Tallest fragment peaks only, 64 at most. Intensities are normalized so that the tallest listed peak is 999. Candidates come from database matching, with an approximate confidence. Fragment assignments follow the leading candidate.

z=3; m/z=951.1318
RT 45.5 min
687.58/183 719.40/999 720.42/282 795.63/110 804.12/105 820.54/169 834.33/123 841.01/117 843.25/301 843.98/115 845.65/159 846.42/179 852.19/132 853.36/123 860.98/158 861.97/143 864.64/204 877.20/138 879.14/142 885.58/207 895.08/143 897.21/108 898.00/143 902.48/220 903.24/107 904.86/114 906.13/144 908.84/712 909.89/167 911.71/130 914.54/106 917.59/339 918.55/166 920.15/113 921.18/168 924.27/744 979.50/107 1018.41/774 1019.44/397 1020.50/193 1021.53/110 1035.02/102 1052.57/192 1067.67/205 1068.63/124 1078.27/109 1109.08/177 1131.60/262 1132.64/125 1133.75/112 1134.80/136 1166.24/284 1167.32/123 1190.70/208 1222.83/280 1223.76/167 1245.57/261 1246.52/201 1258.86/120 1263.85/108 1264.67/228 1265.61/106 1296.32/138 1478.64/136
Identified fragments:
- 687.58: y12^2
- 719.40: y6
- 720.42: y6 13C
- 795.63: y14^2
- 804.12: b13^2
- 834.33: y7
- 860.98: b14^2 or b22^3
- 908.84: b15-H2O^2 or b15-NH3^2
- 917.59: b15^2
- 1018.41: y9
- 1019.44: y9 13C
- 1052.57: y18^2
- 1109.08: y19^2
- 1131.60: y10
- 1132.64: y10 13C
- 1166.24: y20^2
- 1222.83: y21^2
- 1245.57: y11
- 1246.52: y11 13C
- 1296.32: y22^2
- 1478.64: b12
Candidate: FIM(ox)LNLM(ox)HETTDKNLSPDGQYVPR, probability 0.99
Elemental formula: C124H195N33O40S2 | Explained intensity: 47% | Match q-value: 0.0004 | From protein: Anterior gradient protein 3 (AGR3, Q8TD06) | Position in protein: 95-118 | Taxon: Homo sapiens | Observed mass: 2850.374 Da | Order not fixed by the main ion series: F1-I2, M7-T10, T11-D12, S16-P17, G19-R24

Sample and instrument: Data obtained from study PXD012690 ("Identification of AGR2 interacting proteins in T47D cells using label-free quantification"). The sample originates from Homo sapiens. Recorded for this sample: strain: T47D; material: cell lysate pull-down eluate; medium: DMEM high glucose with 10% fetal bovine serum. The protease here was trypsin. Instrument: LTQ Orbitrap Velos, CID. Fragment masses are of low resolution, good to about 0.5 m/z.